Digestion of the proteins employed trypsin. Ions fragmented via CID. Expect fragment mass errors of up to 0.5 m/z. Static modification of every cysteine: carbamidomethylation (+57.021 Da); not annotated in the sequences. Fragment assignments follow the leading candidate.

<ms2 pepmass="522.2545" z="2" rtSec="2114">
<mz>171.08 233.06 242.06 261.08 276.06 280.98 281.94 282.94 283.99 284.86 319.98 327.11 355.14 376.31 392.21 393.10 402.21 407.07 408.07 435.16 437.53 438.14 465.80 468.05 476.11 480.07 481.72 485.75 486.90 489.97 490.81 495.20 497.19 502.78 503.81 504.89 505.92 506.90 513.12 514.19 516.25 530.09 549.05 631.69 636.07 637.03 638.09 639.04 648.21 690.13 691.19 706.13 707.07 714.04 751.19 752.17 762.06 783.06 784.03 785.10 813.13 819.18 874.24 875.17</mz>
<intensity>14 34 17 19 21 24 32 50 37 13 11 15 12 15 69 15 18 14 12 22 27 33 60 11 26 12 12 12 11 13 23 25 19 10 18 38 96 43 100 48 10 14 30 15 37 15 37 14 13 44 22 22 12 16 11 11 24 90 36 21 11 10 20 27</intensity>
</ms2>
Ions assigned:
276.06 y2+
476.11 y4+
636.07 y5+
783.06 y6+
392.21 y6++
465.80 y7++
261.08 b2+
233.06 a2+
513.12 precursor-H2O++
784.03 y6+ iso1
Call: LFM(ox)CSITR (highly likely, 95%)
Modifications: oxidation on M3
Monoisotopic mass: 1042.4940 Da
Precursor error: +0.5 ppm
Bonds covered: 5 of 7